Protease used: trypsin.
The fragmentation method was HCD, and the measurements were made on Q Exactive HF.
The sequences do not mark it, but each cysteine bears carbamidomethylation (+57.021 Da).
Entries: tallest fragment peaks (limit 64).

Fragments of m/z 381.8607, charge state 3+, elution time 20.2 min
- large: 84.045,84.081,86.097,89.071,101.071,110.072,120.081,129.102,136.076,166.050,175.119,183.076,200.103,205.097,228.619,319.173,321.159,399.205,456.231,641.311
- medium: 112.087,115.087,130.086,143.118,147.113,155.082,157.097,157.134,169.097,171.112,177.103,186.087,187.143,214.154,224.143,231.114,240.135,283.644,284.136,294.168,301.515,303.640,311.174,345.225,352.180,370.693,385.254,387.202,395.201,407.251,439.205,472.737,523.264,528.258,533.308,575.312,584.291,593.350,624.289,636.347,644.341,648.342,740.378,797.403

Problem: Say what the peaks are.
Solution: 129.102 -> internal-GV-CO, 120.081 -> Imm-F, 641.311 -> y6, 456.231 -> y4, 319.173 -> y3, 200.103 -> b2, 183.076 -> b2-NH3, 175.119 -> y1, 110.072 -> Imm-H, 399.205 -> y8++, 228.619 -> y4++, 101.071 -> Imm-Q, 321.159 -> y6++, 84.045 -> Imm-Q-NH3, 205.097 -> internal-FG, 177.103 -> internal-FG-CO, 797.403 -> y8, 157.097 -> internal-GV, 370.693 -> y7++, 584.291 -> y5, 740.378 -> y7, 472.737 -> y9++, 284.136 -> y5-NH3++, 112.087 -> Imm-R-NH3, 624.289 -> y6-NH3, 283.644 -> y5-H2O++, 439.205 -> y4-NH3, 186.087 -> internal-GQ, 528.258 -> y10-NH3++

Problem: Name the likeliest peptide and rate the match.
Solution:
* AQFGVGQHGSR (0.99)

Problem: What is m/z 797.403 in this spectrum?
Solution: Ion y8 is the peak at m/z 797.403: the last 8 residues (GVGQHGSR), charge 1+.

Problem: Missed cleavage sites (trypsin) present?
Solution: It has none.

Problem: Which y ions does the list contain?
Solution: y1, y3, y4, y5, y6, y7, y8 and y9.

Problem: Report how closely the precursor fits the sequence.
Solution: We calculate m/z 381.8600, so the error is +1.9 ppm.